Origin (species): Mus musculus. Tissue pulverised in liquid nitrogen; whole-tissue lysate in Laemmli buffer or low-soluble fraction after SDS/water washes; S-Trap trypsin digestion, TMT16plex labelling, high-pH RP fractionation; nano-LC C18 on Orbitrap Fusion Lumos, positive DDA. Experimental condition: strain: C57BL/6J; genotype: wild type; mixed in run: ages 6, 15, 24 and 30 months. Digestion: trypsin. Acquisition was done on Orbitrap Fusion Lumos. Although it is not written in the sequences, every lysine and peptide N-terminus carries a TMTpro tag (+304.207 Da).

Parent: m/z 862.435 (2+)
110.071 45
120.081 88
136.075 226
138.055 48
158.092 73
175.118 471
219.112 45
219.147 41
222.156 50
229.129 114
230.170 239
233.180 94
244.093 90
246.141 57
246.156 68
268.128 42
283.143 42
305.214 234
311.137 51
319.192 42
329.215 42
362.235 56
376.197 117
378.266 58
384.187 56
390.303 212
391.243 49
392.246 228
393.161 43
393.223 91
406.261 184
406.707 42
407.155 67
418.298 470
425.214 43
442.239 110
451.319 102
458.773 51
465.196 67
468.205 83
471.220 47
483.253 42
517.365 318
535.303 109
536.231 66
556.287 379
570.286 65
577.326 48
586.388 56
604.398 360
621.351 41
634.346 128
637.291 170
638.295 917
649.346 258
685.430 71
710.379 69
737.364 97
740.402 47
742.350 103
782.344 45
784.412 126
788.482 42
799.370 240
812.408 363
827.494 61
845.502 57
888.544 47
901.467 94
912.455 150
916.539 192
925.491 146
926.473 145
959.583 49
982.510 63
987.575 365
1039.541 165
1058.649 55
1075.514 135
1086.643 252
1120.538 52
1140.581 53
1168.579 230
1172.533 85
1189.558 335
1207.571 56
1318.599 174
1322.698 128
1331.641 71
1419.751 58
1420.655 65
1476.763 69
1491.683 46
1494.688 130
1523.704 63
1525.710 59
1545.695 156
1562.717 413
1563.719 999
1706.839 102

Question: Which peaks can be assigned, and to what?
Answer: 175.12 -> y1 | 556.29 -> y4 | 812.41 -> b4 | 1189.56 -> y10 | 649.35 -> b3 | 799.37 -> y7 | 305.21 -> tag ion | 1168.58 -> b8 | 136.08 -> immonium Y | 406.26 -> b1 | 1318.60 -> y11 | 1039.54 -> b7 | 912.46 -> y8 | 925.49 -> b5 | 1075.51 -> y9 | 784.41 -> a4 | 376.20 -> y3-NH3 | 229.13 -> y2-NH3 | 535.30 -> b2 | 742.35 -> y6 | 393.22 -> y3 | 244.09 -> internal-GGE | 120.08 -> immonium F | 1172.53 -> y10-NH3 | 158.09 -> y1-NH3 | 1331.64 -> b9 | 246.16 -> y2 | 407.16 -> internal-ENY | 982.51 -> b6 | 378.27 -> a1 | 1140.58 -> a8 | 782.34 -> y7-NH3 | 621.35 -> a3

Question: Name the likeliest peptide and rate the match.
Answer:
* TENYLGGEYFAR, 99%

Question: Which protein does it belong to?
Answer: AMP deaminase 3 (Ampd3, O08739), residues 407 to 418.

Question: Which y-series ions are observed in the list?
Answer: y1, y2, y3, y4, y6, y7, y8, y9, y10 and y11.

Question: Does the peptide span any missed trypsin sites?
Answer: It has none.